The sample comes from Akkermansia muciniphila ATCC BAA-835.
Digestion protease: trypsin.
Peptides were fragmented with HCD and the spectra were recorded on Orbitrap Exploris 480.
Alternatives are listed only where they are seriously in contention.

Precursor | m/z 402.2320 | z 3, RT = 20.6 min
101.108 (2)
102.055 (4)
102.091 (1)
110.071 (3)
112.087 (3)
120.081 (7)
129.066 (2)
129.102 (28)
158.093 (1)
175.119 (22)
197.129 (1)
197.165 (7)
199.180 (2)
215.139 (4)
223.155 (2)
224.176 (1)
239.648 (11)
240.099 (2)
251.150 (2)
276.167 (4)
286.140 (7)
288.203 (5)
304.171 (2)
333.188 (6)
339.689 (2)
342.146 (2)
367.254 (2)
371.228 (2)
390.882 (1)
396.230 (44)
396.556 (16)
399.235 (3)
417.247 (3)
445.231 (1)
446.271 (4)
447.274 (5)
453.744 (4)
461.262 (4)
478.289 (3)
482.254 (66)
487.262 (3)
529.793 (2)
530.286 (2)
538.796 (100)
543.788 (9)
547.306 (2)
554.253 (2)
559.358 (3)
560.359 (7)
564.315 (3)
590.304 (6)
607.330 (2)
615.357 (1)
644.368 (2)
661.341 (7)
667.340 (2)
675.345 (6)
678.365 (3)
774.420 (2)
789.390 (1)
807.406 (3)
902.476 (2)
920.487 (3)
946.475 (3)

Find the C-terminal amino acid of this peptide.
Arginine, R.

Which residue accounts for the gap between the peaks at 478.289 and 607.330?
They sit 129.041 apart, and that matches glutamate (E) (residue mass 129.043).

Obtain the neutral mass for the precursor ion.
The m/z less the proton mass (1.00728), all multiplied by 3, is 1203.674 Da.

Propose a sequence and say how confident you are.
KLGDLAEFRR
ID confidence: 0.99
Also possible: -

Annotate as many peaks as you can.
[(538.796, "y(9)²⁺"), (482.254, "y(8)²⁺"), (396.230, "y(6)²⁺"), (175.119, "y(1)"), (396.556, "prec-NH3³⁺"), (239.648, "y(3)²⁺"), (661.341, "y(5)-NH3"), (120.081, "imm. F"), (286.140, "internal LGD"), (590.304, "y(4)-NH3"), (453.744, "y(7)²⁺"), (461.262, "y(3)-NH3"), (102.055, "imm. E"), (478.289, "y(3)"), (678.365, "y(5)"), (946.475, "y(8)-NH3"), (112.087, "imm. R-NH3"), (774.420, "y(6)-NH3"), (101.108, "a(1)"), (529.793, "y(9)-H2O²⁺"), (530.286, "y(9)-NH3²⁺"), (339.689, "y(5)²⁺"), (607.330, "y(4)"), (304.171, "y(4)²⁺"), (158.093, "y(1)-NH3"), (445.231, "y(7)-NH3²⁺"), (224.176, "b(2)-H2O")]

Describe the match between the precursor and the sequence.
The computed m/z is 402.2314; the error is therefore +1.5 ppm.

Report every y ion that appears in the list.
y1, y3, y4, y5, y6, y7, y8 and y9.

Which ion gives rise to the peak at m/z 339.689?
It is y(5)²⁺ at m/z 339.689: the last 5 residues (AEFRR), charge 2+.

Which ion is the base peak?
m/z 538.796 is assigned as y(9)²⁺, that is, the last 9 residues (LGDLAEFRR), charge 2+.